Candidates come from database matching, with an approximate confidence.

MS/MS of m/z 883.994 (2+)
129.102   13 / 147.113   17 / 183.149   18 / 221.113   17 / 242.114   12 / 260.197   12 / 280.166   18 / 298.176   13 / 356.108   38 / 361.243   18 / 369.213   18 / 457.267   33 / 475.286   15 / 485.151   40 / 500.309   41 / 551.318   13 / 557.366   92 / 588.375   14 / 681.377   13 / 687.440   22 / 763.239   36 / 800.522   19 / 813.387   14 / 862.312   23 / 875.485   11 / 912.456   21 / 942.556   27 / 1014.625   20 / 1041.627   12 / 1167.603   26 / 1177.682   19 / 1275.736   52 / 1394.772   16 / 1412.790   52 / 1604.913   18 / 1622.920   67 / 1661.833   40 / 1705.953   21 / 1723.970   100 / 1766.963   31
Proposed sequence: [+43.0058]-TPLHSFVGNTIPVTIK
Confidence: medium, 80%
Other candidates: something unlisted (very low, 20%)
Observed mass: 1765.973 Da
Marked peaks: 147.11 = y1; 260.20 = y2; 361.24 = y3; 557.37 = y5; 942.56 = y9; 1041.63 = y10; 1275.74 = y12; 1412.79 = y13; 1622.92 = y15; 242.11 = b2; 129.10 = y1-H2O; 1394.77 = y13-H2O; 1604.91 = y15-H2O; 875.49 = parent-NH3++; 280.17 = int. PVT-H2O; 298.18 = int. PVT; 681.38 = int. PLHSFV

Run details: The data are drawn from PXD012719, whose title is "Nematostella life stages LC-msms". The biological source of the sample is Nematostella vectensis. The study compares proteomes, especially toxin abundances, across life stages of the sea anemone Nematostella vectensis. Unfertilized eggs (4 replicates) were re-run separately from other stages to avoid carry-over of abundant adult toxins, and one adult female sample was re-run for comparability with the earlier dataset. The peptides come from proteins digested with trypsin. These spectra were measured on Q Exactive. The peak lists were processed by MaxQuant, which moves fragments of known charge to their 1+ m/z.